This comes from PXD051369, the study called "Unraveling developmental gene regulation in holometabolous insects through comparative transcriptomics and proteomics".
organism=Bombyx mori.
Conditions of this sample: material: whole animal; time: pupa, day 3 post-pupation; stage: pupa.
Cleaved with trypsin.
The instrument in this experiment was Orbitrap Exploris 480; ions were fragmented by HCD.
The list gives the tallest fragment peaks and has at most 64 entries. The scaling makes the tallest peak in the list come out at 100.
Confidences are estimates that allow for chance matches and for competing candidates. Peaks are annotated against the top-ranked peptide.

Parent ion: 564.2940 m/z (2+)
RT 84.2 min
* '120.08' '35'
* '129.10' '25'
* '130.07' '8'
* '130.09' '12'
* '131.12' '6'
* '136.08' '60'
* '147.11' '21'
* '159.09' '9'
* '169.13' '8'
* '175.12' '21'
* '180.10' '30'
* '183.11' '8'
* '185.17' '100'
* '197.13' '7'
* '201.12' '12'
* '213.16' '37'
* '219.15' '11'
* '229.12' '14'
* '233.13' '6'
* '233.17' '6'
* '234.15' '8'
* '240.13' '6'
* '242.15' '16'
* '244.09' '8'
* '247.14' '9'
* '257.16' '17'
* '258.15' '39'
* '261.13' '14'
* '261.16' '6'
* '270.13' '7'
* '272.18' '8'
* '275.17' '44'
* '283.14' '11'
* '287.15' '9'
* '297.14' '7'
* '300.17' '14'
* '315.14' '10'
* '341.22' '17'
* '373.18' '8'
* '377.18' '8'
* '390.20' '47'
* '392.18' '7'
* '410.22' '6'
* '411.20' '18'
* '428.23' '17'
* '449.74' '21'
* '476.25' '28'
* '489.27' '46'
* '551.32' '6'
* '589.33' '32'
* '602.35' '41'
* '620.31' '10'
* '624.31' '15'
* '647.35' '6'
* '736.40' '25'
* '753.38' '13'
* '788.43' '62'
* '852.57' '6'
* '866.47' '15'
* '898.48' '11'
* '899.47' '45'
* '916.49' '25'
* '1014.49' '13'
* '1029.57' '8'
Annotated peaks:
| m/z | ion |
|---|---|
| 175.12 | y1 +R |
| 377.18 | y3 +SD |
| 476.25 | y4 +V |
| 589.33 | y5 +I |
| 736.40 | y6 +F |
| 899.47 | y7 +Y |
| 1014.49 | y8 +D |
| 229.12 | b2 +LD |
| 392.18 | b3 +Y |
| 201.12 | a2 |
| 120.08 | imm(F) |
| 136.08 | imm(Y) |
Best candidate: LDYFIVSDR
Confidence in the match: 0.90
PTMs: none; Theoretical neutral mass: 1126.5659 Da; Precursor mass error: +6.7 ppm; Matched intensity: 25%; Bonds covered: 7 of 8; Observed mass: 1126.573 Da